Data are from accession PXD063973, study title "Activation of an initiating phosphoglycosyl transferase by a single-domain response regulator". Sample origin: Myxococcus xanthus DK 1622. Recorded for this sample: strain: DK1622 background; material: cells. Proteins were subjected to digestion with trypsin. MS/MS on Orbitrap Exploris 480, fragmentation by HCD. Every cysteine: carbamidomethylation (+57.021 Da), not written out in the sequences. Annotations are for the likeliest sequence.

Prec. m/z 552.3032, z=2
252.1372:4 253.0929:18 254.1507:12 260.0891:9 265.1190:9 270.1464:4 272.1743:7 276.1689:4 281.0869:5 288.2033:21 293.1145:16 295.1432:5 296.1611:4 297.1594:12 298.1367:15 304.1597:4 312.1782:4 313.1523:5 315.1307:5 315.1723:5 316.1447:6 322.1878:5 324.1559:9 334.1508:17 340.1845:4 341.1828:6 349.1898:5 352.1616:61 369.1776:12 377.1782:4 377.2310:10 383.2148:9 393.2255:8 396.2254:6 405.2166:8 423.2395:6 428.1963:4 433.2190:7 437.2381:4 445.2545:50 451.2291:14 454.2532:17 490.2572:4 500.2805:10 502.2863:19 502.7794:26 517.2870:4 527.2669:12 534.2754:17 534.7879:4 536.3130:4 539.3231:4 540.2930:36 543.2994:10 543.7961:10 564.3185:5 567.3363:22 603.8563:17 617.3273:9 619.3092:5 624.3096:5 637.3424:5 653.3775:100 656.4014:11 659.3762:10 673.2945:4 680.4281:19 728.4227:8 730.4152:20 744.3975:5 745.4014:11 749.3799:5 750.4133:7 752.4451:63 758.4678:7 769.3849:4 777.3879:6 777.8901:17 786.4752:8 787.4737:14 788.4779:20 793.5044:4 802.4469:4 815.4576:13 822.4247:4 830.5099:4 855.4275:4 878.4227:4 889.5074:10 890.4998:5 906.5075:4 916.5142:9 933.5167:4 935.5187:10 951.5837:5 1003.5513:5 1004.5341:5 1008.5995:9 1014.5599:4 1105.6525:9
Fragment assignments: 322.1878 y2 | 334.1508 b3-H2O | 352.1616 b3 | 393.2255 y3 | 433.2190 b4-H2O | 445.2545 y7²⁺ | 451.2291 b4 | 540.2930 y4 | 543.2994 parent-H2O²⁺ | 543.7961 parent-NH3²⁺ | 564.3185 b5 | 653.3775 y5 | 752.4451 y6 | 889.5074 y7 | 1004.5341 y8
Matches:
- VDHVIFAFR 99%
PTMs: none | From protein: oxoglutarate dehydrogenase (succinyl-transferring) (sucA, Q1CZK3) | Precursor neutral mass: 1102.592 Da